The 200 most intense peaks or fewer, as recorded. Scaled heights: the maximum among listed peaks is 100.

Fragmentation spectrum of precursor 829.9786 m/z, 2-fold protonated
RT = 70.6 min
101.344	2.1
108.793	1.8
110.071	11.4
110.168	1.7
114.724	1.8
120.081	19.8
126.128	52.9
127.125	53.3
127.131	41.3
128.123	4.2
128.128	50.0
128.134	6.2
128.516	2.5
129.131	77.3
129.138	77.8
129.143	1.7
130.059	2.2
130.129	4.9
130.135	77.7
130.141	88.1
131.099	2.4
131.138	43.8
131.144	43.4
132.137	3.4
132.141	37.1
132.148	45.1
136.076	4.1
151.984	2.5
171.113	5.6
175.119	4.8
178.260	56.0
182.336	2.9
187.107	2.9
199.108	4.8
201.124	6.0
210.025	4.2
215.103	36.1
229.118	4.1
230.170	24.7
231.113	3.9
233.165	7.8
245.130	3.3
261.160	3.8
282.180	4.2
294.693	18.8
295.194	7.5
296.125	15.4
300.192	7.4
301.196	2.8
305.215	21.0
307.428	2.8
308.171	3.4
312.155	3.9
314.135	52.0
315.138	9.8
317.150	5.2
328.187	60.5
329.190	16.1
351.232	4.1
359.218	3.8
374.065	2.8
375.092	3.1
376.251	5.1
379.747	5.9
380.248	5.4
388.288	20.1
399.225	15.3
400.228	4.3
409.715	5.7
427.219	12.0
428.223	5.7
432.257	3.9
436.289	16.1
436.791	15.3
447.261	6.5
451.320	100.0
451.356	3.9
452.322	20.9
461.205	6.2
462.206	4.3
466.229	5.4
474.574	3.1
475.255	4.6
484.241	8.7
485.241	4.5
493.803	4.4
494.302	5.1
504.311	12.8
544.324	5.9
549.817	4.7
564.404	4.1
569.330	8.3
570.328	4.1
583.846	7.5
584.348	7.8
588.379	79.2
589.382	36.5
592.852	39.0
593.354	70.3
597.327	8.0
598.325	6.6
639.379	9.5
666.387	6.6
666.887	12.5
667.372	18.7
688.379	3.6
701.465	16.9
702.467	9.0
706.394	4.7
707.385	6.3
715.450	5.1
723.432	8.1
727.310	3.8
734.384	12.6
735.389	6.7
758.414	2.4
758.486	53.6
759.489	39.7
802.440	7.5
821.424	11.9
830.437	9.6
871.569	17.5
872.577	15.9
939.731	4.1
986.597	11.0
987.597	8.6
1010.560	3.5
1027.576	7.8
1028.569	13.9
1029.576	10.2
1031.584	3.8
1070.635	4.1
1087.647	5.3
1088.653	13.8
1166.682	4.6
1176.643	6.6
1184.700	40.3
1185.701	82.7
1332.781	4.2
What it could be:
#1 VDLFPTDIGLHK[TMTpro] (99%)
Theoretical neutral mass: 1657.9364 Da | Error: +3.8 ppm | Matched intensity: 71% | Bond coverage: 10 of 11 | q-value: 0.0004 | Organism: Mus musculus | Measured neutral mass: 1657.943 Da | Order not shown by the fragments: V1-D2
Assigned peaks:
ion	m/z
imm(H)	110.07
imm(F)	120.08
reporter ion	126.13
reporter ion	127.13
reporter ion	127.13
reporter ion	128.12
reporter ion	128.13
reporter ion	128.13
reporter ion	129.13
reporter ion	129.14
reporter ion	129.14
reporter ion	130.13
reporter ion	130.14
reporter ion	130.14
reporter ion	131.14
reporter ion	131.14
reporter ion	132.14
reporter ion	132.14
reporter ion	132.15
int IG	171.11
a(2)	187.11
int PT	199.11
int DL-CO	201.12
b(2)	215.10
int DL	229.12
int LF-CO	233.17
int FP	245.13
int LF	261.16
int PTD-H2O	296.13
a(3)	300.19
a(3)+i	301.20
whole tag	305.22
int GLH	308.17
int PTD	314.14
int PTD+i	315.14
b(3)	328.19
b(3)+i	329.19
int DIGL	399.23
int DIGL+i	400.23
int PTDI	427.22
int PTDI+i	428.22
a(4)	447.26
y(1)	451.32
y(1)+i	452.32
int FPTD	461.21
b(4)	475.26
int PTDIG	484.24
int PTDIG+i	485.24
y(6)²⁺	493.80
y(6)²⁺+i	494.30
y(7)²⁺	544.32
y(8)-H2O²⁺	583.85
y(8)-H2O²⁺+i	584.35
y(2)	588.38
y(2)+i	589.38
y(8)²⁺	592.85
int PTDIGL	597.33
y(9)²⁺	666.39
y(3)	701.47
y(3)+i	702.47
y(4)	758.49
y(4)+i	759.49
y(5)	871.57
y(5)+i	872.58
y(6)	986.60
y(6)+i	987.60
y(7)	1087.65
y(8)-H2O	1166.68
y(8)	1184.70

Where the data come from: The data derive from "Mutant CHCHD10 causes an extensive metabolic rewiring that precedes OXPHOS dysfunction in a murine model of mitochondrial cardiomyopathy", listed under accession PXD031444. The biological material was derived from Mus musculus. Experimental condition: material: heart. The proteins underwent trypsin digestion. The mass spectrometer used was Orbitrap Fusion Lumos, with HCD as the fragmentation method.